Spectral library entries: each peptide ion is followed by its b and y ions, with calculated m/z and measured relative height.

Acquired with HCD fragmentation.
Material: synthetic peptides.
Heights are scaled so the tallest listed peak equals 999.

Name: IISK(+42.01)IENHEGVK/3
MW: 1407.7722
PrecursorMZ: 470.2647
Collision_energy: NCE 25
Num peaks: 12
147.1128 20 y1
227.1754 90 b2
303.2027 20 y3
432.2453 10 y4
463.2405 20 y8++
548.2933 60 y9++
569.3042 20 y5
591.8093 999 y10++
648.3513 250 y11++
683.3471 20 y6
812.3897 60 y7
925.4738 90 y8

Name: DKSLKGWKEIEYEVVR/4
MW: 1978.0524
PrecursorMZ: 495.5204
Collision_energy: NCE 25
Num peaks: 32
175.1190 180 y1
187.1315 60 y3++
244.1292 70 b2
251.6528 40 y4++
274.1874 420 y2
286.6738 50 b5++
315.1845 20 b6++
331.1612 20 b3
333.1845 340 y5++
373.2558 999 y3
395.8924 60 b10+++
438.9066 310 b11+++
444.2453 60 b4
454.2478 20 y7++
472.2716 60 b8++
493.2610 330 b12+++
502.2984 859 y4
536.2752 380 b13+++
536.7929 90 b9++
569.2980 50 b14+++
572.3402 100 b5
579.3174 410 y14+++
582.8166 40 y9++
593.3350 170 b10++
629.3617 80 b6
657.8563 589 b11++
665.3617 579 y5
675.8563 40 y10++
704.3670 140 y11++
739.3879 270 b12++
794.4043 70 y6
803.9092 210 b13++

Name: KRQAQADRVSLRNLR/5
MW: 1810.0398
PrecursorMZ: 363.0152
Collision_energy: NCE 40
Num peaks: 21
143.1053 70 b2++
175.1190 999 y1
207.1346 20 b3++
242.6532 90 b4++
279.6772 50 y4++
285.2033 140 b2
288.2030 280 y2
336.2192 150 y5++
338.5491 360 y8+++
376.8914 80 y9+++
379.7352 529 y6++
400.5704 280 y10+++
402.2459 539 y3
418.5739 30 b11+++
429.2694 460 y7++
443.2566 90 y11+++
466.9357 100 y12+++
484.2990 70 b4
509.6219 20 y13+++
527.2993 60 b9++
558.3470 20 y4

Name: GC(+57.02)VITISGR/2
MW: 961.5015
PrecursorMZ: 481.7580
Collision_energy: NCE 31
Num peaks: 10
175.1190 40 y1
218.0594 719 b2
232.1404 40 y2
317.1278 300 b3
319.1725 130 y3
430.2119 20 b4
432.2565 190 y4
533.3042 849 y5
646.3882 999 y6
745.4567 559 y7

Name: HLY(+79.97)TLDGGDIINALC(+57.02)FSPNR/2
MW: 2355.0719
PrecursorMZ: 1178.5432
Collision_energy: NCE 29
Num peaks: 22
251.1503 669 b2
386.2146 380 y3
473.2467 370 y4
494.1799 519 b3
595.2276 140 b4
708.3116 300 b5
780.3458 490 y6
823.3386 879 b6
893.4298 190 y7
964.4669 270 y8
1052.4084 310 b9
1078.5099 769 y9
1165.4926 350 b10
1191.5939 519 y10
1278.5765 350 b11
1304.6780 340 y11
1419.7050 120 y12
1533.7478 999 y14
1576.7407 150 b14
1648.7748 569 y15
1761.8589 110 y16
1862.9065 160 y17

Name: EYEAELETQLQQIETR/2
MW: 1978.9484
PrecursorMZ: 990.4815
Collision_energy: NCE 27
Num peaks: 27
175.1190 100 y1
276.1666 280 y2
293.1132 170 b2
405.2092 539 y3
422.1558 210 b3
493.1929 160 b4
518.2933 310 y4
622.2355 300 b5
646.3519 420 y5
679.8674 30 y11++
735.3196 230 b6
774.4105 569 y6
864.3622 150 b7
887.4945 629 y7
965.4099 80 b8
1015.5531 450 y8
1093.4684 90 b9
1116.6007 999 y9
1206.5525 130 b10
1245.6433 899 y10
1334.6111 30 b11
1358.7274 669 y11
1462.6697 50 b12
1487.7700 290 y12
1558.8071 200 y13
1575.7537 30 b13
1687.8497 50 y14

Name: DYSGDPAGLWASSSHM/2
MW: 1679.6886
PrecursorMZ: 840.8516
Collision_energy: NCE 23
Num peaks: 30
279.0975 539 b2
287.1172 50 y2
366.1296 260 b3
374.1493 50 y3
423.1510 60 b4
461.1813 130 y4
538.1780 669 b5
548.2133 300 y5
572.2662 659 y11++
619.2504 380 y6
629.7797 80 y12++
635.2308 30 b6
658.2904 70 y13++
701.8065 400 y14++
706.2679 210 b7
763.2893 90 b8
766.3260 40 b15++
783.3381 40 y15++
805.3298 659 y7
876.3734 340 b9
918.4138 120 y8
975.4353 340 y9
1046.4724 80 y10
1062.4528 120 b10
1133.4899 70 b11
1143.5251 999 y11
1220.5219 20 b12
1258.5521 60 y12
1315.5736 80 y13
1402.6056 40 y14

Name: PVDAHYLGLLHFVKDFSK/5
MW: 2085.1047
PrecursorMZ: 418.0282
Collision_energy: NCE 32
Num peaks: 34
147.1128 450 y1
197.1284 200 b2
234.1448 559 y2
260.6294 240 b5++
312.1554 350 b3
336.5151 130 y8+++
342.1610 210 b6++
381.2133 440 y3
383.1925 280 b4
406.2206 150 b11+++
427.2138 410 b8++
435.7396 130 y7++
483.7558 160 b9++
496.2402 539 y4
504.2691 569 y8++
520.2514 519 b5
560.8111 250 y9++
568.6471 170 y14+++
608.8273 150 b11++
617.3531 70 y10++
624.3351 400 y5
630.6685 130 y16+++
645.8639 470 y11++
683.3148 110 b6
702.4059 210 y12++
723.4036 999 y6
783.9376 120 y13++
796.3988 60 b7
852.4670 50 y14++
853.4203 320 b8
870.4720 490 y7
966.5043 250 b9
1007.5309 140 y8
1079.5884 80 b10

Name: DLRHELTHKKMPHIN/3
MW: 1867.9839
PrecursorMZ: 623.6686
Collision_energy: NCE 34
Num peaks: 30
133.0608 999 y1
229.1183 448 b2
246.1448 632 y2
261.6428 61 b4++
326.1641 347 b5++
382.7061 326 b6++
383.2037 469 y3
385.2194 326 b3
433.2299 204 b7++
434.2471 102 y7++
480.2565 795 y4
501.7594 326 b8++
502.7766 285 y8++
522.2783 265 b4
553.3004 82 y9++
565.8069 958 b9++
609.8424 82 y10++
611.2970 184 y5
629.8544 204 b10++
651.3209 632 b5
695.3746 265 b11++
739.3920 367 y6
742.8932 61 y12++
743.9010 102 b12++
764.4050 326 b6
812.4305 530 b13++
865.4526 367 b7
867.4869 265 y7
1002.5115 265 b8
1004.5458 82 y8

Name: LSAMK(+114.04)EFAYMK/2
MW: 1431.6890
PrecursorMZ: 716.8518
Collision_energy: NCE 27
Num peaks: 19
147.1128 460 y1
201.1234 220 b2
272.1605 150 b3
278.1533 380 y2
441.2166 200 y3
512.2537 230 y4
515.7549 190 y7++
581.2752 430 y8++
616.7938 450 y9++
645.3389 180 b5
659.3221 200 y5
660.3098 999 y10++
788.3647 549 y6
992.4870 180 b8
1030.5027 799 y7
1155.5503 160 b9
1161.5431 230 y8
1232.5802 240 y9
1319.6123 160 y10

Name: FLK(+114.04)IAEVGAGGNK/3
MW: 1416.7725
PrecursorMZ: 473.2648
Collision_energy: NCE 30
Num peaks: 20
147.1128 40 y1
223.6215 30 y5++
252.1323 20 y6++
261.1557 110 y2
301.6665 40 y7++
318.1772 60 y3
375.1987 370 y4
408.7343 20 b6++
446.2358 190 y5
503.2572 999 y6
522.2979 20 b9++
579.3173 40 y11++
602.3256 220 y7
616.3817 60 b4
687.4188 70 b5
731.3682 80 y8
802.4053 100 y9
816.4614 220 b6
915.4894 20 y10
972.5513 10 b8